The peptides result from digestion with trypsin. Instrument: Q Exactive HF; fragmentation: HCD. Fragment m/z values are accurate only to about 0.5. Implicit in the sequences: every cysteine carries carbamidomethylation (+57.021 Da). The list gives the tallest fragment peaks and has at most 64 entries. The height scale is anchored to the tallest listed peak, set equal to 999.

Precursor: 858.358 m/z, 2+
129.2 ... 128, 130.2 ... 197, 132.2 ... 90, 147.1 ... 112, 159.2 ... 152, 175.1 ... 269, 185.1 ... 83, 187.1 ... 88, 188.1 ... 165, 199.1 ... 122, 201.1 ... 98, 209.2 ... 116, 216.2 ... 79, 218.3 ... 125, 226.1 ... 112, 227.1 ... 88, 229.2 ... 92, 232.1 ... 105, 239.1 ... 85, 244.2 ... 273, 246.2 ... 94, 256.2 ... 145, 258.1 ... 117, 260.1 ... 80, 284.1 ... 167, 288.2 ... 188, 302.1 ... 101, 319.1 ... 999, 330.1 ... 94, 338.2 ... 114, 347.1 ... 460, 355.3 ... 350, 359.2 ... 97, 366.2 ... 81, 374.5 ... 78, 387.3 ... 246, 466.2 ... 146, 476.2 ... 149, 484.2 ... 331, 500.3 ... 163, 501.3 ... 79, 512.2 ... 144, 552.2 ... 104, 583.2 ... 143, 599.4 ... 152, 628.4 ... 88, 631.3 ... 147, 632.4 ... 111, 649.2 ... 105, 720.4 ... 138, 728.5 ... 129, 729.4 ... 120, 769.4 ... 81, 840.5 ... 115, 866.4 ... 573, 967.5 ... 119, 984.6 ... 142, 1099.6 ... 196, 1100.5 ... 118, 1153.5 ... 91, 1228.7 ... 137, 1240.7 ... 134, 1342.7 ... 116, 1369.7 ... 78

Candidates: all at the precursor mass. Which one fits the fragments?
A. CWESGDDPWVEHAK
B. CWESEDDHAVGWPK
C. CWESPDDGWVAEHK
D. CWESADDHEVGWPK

A; CWESGDDPWVEHAK.

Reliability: 0.99
Peaks accounted for:
129.2,y(1)-H2O
147.1,y(1)
159.2,immonium W
201.1,y(2)-NH3
218.3,y(2)
319.1,a(2)
338.2,y(3)-NH3
347.1,b(2)
355.3,y(3)
466.2,y(4)-H2O
476.2,b(3)
484.2,y(4)
583.2,y(5)
769.4,y(6)
866.4,y(7)
1153.5,y(10)
1240.7,y(11)
1369.7,y(12)